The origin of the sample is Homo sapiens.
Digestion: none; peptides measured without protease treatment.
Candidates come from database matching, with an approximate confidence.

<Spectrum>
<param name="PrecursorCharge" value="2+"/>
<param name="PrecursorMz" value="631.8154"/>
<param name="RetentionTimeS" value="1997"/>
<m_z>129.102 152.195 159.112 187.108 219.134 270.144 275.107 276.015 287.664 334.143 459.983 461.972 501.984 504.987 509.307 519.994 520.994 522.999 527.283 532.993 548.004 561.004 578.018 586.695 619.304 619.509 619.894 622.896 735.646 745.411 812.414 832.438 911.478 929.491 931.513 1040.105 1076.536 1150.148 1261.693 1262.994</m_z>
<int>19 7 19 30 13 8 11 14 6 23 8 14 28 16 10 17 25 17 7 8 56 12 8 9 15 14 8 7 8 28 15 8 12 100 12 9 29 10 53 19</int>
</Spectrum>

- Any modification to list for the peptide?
  Yes. On the peptide: oxidation on M3.

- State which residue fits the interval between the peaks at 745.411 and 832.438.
  Taking the difference yields 87.027, in agreement with serine (S), residue mass 87.032.

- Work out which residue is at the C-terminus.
  Valine, V.

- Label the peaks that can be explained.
  929.491 -> b(9) | 187.108 -> b(2) | 1076.536 -> y(10) | 745.411 -> y(7) | 334.143 -> b(3) | 159.112 -> a(2) | 219.134 -> y(2) | 911.478 -> b(9)-H2O | 509.307 -> int(PSPKV) | 270.144 -> b(3)-CH4SO | 832.438 -> y(8) | 527.283 -> int(PKVSD)

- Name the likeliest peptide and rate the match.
  SVM[Oxidation]PSPKVSDTV [confident]

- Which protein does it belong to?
  Tubulin beta-6 chain (TUBB6, Q9BUF5), residues 168 to 179; number of other genes with the same peptide: 3.